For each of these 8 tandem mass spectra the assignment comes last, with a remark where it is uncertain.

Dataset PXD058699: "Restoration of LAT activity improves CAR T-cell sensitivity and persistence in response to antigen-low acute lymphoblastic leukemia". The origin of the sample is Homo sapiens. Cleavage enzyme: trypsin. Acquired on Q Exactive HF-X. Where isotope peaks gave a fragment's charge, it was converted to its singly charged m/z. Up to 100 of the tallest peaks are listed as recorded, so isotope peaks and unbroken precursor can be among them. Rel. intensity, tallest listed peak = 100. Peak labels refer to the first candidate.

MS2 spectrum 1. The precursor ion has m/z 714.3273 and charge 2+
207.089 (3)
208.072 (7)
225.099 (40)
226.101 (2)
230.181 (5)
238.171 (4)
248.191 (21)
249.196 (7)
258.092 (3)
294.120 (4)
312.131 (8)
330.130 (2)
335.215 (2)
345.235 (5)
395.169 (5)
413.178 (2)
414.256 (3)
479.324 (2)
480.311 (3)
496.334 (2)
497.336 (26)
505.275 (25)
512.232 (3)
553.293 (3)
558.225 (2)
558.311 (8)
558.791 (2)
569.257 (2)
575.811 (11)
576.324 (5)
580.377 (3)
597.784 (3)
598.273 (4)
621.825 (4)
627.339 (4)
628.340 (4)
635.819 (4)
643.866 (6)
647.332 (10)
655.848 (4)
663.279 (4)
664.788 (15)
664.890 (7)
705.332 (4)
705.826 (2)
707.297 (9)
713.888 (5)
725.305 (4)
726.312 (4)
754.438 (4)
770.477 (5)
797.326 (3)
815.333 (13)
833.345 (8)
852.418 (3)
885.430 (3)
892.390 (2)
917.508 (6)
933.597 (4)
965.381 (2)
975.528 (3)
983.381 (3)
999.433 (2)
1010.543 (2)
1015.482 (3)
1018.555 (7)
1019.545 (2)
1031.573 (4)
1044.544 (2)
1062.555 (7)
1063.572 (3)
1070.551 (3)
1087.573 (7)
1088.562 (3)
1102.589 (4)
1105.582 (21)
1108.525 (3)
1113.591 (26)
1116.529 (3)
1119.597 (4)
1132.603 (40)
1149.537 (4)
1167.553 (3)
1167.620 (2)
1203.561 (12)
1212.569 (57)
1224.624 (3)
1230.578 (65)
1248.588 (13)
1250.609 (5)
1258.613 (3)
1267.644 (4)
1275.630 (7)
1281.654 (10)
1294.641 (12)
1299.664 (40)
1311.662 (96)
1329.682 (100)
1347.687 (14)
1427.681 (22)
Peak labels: 497.336: y4 | 852.418: y7 | 1015.482: y8 | 1116.529: y9 | 1203.561: y10 | 225.099: b2 | 312.131: b3 | 413.178: b4 | 663.279: b6 | 479.324: y4-H2O | 480.311: y4-NH3 | 580.377: y5-H3PO4 | 754.438: y7-H3PO4 | 917.508: y8-H3PO4 | 1018.555: y9-H3PO4 | 1105.582: y10-H3PO4 | 553.293: y10-H3PO4^2 | 621.825: y11-H3PO4^2 | 207.089: b2-H2O | 294.120: b3-H2O | 395.169: b4-H2O | 833.345: b8-H3PO4 | 1149.537: b11-H3PO4 | 705.332: precursor-H2O^2 | 226.101: b2+i | 705.826: precursor-H2O^2+i | 1019.545: y9-H3PO4+i
Proposed peptide: SHSTYSST(+79.97)PGR(+6.02)R(+6.02)
Chance of being right: 0.85
Other candidates: SHSTYSS(+79.97)TPGR(+6.02)R(+6.02), 0.15
The site of the modification is ambiguous.
Monoisotopic mass: 1426.6393 Da

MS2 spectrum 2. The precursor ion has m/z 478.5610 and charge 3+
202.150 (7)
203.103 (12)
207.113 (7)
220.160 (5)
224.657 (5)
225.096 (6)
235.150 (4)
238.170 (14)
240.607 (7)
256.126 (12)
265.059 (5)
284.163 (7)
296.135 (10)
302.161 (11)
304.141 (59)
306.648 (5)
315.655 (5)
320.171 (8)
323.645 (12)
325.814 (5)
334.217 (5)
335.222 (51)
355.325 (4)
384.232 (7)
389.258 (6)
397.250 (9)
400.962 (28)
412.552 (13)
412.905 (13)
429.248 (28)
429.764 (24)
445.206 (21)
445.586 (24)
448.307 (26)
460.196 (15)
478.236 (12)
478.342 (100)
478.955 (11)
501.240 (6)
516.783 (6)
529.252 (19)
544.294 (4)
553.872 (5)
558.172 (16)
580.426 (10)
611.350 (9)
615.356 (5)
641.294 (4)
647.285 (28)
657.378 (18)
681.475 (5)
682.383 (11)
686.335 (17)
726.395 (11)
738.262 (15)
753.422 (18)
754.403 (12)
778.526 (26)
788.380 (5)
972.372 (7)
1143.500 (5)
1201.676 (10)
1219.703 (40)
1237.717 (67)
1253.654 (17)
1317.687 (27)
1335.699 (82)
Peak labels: 238.170: y2 | 335.222: y3 | 448.307: y4 | 224.657: y4^2 | 580.426: y5 | 681.475: y6 | 778.526: y7 | 516.783: y9^2 | 265.059: b2 | 220.160: y2-H2O | 304.141: b3-H3PO4 | 558.172: b5-H3PO4 | 501.240: b9-H3PO4^2
Proposed peptide: S(+79.97)PHSS(+79.97)PTK(+4.03)LPSK(+4.03)
Chance of being right: 0.75
Other candidates: S(+79.97)PHS(+79.97)SPTK(+4.03)LPSK(+4.03), 0.20
The site of the modification is ambiguous.

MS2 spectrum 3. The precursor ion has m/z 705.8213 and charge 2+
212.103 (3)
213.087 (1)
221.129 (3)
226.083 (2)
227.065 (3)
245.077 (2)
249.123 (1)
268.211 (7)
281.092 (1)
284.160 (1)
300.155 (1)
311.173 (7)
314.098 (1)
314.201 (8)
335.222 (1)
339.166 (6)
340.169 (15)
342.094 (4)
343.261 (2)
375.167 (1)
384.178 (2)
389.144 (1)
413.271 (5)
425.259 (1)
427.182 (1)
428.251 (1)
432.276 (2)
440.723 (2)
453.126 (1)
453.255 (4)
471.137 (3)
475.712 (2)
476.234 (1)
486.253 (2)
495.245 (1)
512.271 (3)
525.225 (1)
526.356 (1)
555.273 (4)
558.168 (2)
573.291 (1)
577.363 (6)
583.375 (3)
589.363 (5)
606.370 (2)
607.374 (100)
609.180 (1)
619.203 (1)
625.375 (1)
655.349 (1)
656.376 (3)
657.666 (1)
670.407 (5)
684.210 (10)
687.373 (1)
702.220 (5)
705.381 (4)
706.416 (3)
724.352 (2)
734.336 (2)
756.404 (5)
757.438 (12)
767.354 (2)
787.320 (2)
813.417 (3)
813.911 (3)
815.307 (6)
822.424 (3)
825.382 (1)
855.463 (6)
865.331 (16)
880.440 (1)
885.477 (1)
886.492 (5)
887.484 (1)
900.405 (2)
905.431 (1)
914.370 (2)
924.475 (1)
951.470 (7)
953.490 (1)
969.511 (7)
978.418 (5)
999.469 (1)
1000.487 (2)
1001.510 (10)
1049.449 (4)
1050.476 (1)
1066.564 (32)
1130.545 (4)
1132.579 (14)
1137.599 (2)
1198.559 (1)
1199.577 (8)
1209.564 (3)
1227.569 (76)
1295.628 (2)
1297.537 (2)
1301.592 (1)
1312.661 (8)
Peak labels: 314.201: y2 | 413.271: y3 | 526.356: y4 | 583.375: y5 | 670.407: y6 | 757.438: y7 | 886.492: y8 | 1001.510: y9 | 1130.545: y10 | 1297.537: y11 | 281.092: b2 | 1199.577: y11-H3PO4 | 427.182: b4-H3PO4 | 787.320: b8-H3PO4 | 900.405: b9-H3PO4 | 999.469: b10-H3PO4 | 887.484: y8+i
Proposed peptide: IS(+79.97)EDESSGLVYK(+4.03)
Chance of being right: 0.90
Monoisotopic mass: 1409.6265 Da
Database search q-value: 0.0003

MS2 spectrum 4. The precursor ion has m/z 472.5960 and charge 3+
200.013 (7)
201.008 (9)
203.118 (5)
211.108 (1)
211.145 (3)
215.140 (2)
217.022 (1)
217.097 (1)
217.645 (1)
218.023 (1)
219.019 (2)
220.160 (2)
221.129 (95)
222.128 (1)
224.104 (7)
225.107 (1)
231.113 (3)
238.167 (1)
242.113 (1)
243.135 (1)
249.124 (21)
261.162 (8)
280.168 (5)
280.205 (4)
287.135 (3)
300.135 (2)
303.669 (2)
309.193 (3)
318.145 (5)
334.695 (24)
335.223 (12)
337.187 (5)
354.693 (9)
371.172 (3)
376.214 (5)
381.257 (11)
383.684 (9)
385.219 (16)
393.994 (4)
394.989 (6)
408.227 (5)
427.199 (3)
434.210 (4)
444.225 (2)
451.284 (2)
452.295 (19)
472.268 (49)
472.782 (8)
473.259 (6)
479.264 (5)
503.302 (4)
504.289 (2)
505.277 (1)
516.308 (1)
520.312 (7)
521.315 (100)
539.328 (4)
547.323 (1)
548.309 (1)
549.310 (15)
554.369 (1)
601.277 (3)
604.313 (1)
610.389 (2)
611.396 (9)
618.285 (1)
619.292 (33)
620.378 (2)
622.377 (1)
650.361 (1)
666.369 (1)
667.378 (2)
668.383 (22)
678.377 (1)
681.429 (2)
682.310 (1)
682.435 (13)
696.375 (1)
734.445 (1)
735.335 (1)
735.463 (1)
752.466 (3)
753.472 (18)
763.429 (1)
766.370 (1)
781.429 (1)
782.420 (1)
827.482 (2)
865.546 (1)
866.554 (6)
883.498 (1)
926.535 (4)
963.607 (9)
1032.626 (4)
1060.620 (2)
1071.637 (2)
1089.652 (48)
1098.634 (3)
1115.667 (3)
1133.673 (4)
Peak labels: 238.167: y2 | 335.223: y3 | 554.369: y5 | 611.396: y6 | 682.435: y7 | 753.472: y8 | 866.554: y9 | 963.607: y10 | 220.160: y2-H2O | 735.463: y8-H2O | 1032.626: y11-H3PO4 | 1133.673: y12-H3PO4
Proposed peptide: AITS(+79.97)PLAAGSK(+4.03)PSK(+4.03)
Chance of being right: 0.70
Other candidates: AIT(+79.97)SPLAAGSK(+4.03)PSK(+4.03), 0.20
The site of the modification is ambiguous.

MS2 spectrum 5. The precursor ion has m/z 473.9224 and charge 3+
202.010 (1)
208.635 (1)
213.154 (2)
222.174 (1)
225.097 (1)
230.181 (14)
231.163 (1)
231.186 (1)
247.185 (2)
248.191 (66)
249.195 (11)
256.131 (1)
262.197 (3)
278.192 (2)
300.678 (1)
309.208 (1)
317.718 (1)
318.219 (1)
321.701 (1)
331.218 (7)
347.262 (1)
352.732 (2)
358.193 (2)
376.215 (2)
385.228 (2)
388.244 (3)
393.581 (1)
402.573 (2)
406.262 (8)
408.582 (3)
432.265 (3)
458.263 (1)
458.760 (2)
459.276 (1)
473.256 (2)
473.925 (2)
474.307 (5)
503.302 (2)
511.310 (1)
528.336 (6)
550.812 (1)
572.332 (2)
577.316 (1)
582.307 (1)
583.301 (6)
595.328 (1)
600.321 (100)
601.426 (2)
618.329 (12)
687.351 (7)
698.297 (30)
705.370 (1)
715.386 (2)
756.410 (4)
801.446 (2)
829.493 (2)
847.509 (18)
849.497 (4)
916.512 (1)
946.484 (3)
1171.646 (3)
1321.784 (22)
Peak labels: 222.174: y2 | 309.208: y3 | 406.262: y4 | 318.219: y6^2 | 331.218: b3 | 432.265: b4 | 503.302: b5 | 618.329: b6 | 388.244: y4-H2O | 352.732: y7-H3PO4^2 | 600.321: b6-H2O | 687.351: b7-H3PO4 | 458.760: b9-H3PO4^2 | 550.812: b11-H3PO4^2 | 1171.646: b12-H3PO4 | 473.925: precursor^3 | 230.181: internal PK(+4.03) | 256.131: internal PSA | 231.186: internal PK(+4.03)+i
Proposed peptide: R(+6.02)PATADS(+79.97)PK(+4.03)PSAK(+4.03)
Chance of being right: 0.99
Monoisotopic mass: 1418.7466 Da

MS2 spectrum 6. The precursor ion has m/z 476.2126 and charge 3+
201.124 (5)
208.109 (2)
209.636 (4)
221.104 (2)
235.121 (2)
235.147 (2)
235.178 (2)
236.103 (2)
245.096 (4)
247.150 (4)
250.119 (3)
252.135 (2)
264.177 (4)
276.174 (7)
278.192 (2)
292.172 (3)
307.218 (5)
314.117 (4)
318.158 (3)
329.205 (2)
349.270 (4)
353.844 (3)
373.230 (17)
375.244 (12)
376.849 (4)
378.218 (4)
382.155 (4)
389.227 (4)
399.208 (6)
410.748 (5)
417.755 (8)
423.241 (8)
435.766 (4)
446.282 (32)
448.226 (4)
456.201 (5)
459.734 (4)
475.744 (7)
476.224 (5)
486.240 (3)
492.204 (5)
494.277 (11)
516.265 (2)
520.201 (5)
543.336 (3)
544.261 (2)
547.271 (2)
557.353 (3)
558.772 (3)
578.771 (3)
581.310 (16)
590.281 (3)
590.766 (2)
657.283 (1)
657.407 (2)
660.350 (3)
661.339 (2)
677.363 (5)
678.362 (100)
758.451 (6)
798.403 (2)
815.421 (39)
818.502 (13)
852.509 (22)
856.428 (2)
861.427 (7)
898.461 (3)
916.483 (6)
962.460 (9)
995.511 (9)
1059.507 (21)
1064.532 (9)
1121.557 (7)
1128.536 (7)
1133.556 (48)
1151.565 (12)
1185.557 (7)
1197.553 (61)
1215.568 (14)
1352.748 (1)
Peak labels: 423.241: y4 | 494.277: y5 | 581.310: y6 | 678.362: y7 | 815.421: y8 | 962.460: y9 | 1059.507: y10 | 353.844: y10^3 | 201.124: b2 | 292.172: y2-NH3 | 660.350: y7-H2O | 661.339: y7-NH3 | 798.403: y8-NH3 | 399.208: y8-H2O^2 | 898.461: y9-CH4SO | 995.511: y10-CH4SO | 1128.536: y11-H3PO4 | 1215.568: y12-H3PO4 | 382.155: internal PM(+15.99)H
Proposed peptide: ISS(+79.97)PM(+15.99)HPSAGGQR(+6.02)
Chance of being right: 0.90
Other candidates: IS(+79.97)SPM(+15.99)HPSAGGQR(+6.02), 0.05
The site of the modification is ambiguous.
Monoisotopic mass: 1425.6167 Da
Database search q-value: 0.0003

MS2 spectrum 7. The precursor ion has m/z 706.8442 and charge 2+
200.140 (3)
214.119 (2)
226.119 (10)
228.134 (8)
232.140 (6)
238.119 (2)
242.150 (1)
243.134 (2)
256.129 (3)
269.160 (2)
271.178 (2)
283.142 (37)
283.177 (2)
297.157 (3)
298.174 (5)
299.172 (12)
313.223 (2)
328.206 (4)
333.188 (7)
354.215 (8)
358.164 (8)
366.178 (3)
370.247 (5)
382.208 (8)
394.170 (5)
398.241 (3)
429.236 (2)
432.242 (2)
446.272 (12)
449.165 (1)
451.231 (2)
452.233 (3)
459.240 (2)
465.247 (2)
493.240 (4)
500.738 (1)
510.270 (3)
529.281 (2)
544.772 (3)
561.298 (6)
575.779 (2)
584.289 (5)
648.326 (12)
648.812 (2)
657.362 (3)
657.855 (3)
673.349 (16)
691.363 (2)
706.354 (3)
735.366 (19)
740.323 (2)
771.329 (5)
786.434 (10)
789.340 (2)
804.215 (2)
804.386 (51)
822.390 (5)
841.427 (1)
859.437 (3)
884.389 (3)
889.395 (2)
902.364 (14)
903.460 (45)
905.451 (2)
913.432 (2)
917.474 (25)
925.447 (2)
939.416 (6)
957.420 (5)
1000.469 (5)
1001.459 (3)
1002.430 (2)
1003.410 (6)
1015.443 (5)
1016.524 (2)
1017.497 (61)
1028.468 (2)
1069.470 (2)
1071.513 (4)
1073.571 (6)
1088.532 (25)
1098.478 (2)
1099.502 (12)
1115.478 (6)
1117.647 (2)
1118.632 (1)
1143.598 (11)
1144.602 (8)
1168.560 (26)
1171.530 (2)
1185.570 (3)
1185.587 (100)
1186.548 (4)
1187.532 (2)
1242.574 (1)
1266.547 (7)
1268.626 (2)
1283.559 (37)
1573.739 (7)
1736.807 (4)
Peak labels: 432.242: y3 | 771.329: y6 | 1015.443: y8 | 1171.530: y10 | 1242.574: y11 | 242.150: b3 | 299.172: b4 | 398.241: b5 | 529.281: b6 | 673.349: y6-H3PO4 | 786.434: y7-H3PO4 | 917.474: y8-H3PO4 | 459.240: y8-H3PO4^2 | 1073.571: y10-H3PO4 | 271.178: a4 | 370.247: a5 | 657.855: precursor-H3PO4^2
Proposed peptide: AVAGVMIT(+79.97)ASHNR(+6.02)
Chance of being right: 0.80
Other candidates: AVAGVMITAS(+79.97)HNR(+6.02), 0.10
The site of the modification is ambiguous.

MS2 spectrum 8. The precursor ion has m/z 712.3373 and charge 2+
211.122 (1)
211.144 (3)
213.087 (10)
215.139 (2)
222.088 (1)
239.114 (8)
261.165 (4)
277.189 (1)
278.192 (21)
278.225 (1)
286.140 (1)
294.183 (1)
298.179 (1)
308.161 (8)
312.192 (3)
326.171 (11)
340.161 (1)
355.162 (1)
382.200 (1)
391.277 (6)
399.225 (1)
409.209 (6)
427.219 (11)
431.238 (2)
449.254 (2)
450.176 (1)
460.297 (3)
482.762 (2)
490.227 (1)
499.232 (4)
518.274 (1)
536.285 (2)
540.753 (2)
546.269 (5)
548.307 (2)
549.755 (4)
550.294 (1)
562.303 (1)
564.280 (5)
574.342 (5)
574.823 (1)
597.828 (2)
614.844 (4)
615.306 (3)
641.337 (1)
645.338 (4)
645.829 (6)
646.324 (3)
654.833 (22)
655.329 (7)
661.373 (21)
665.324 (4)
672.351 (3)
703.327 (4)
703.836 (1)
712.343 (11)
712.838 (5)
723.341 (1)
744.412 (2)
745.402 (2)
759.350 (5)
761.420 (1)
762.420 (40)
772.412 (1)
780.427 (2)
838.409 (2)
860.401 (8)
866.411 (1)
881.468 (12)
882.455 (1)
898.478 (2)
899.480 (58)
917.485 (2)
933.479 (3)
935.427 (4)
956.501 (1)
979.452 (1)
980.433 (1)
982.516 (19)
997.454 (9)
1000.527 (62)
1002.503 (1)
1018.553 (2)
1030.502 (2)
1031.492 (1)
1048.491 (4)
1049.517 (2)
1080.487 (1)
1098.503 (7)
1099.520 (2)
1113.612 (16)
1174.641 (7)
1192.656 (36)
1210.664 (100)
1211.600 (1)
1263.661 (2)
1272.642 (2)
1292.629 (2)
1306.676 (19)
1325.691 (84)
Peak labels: 278.192: y2 | 391.277: y3 | 759.350: y6 | 860.401: y7 | 997.454: y8 | 499.232: y8^2 | 1098.503: y9 | 549.755: y9^2 | 1211.600: y10 | 654.833: y11^2 | 213.087: b2 | 326.171: b3 | 427.219: b4 | 564.280: b5 | 665.324: b6 | 866.411: b8 | 261.165: y2-NH3 | 460.297: y4-H3PO4 | 574.342: y5-H3PO4 | 661.373: y6-H3PO4 | 762.420: y7-H3PO4 | 899.480: y8-H3PO4 | 979.452: y8-H2O | 980.433: y8-NH3 | 490.227: y8-H2O^2 | 1000.527: y9-H3PO4 | 1080.487: y9-H2O | 540.753: y9-H2O^2 | 1113.612: y10-H3PO4 | 1210.664: y11-H3PO4 | 308.161: b3-H2O | 409.209: b4-H2O | 546.269: b5-H2O | 935.427: b9-H3PO4 | 298.179: a3 | 399.225: a4 | 536.285: a5 | 838.409: a8 | 703.327: precursor-H2O^2 | 712.343: precursor^2 | 211.122: internal TH-CO | 211.144: internal PL | 215.139: internal LT | 239.114: internal TH | 294.183: internal PLT-H2O | 312.192: internal PLT | 340.161: internal THT | 449.254: internal PLTH | 550.294: internal PLTHT | 655.329: y11^2+i | 703.836: precursor-H2O^2+i | 712.838: precursor^2+i | 1099.520: y9+i
Proposed peptide: DPLTHTSNS(+79.97)LPR(+6.02)
Chance of being right: 0.95
Monoisotopic mass: 1422.6600 Da
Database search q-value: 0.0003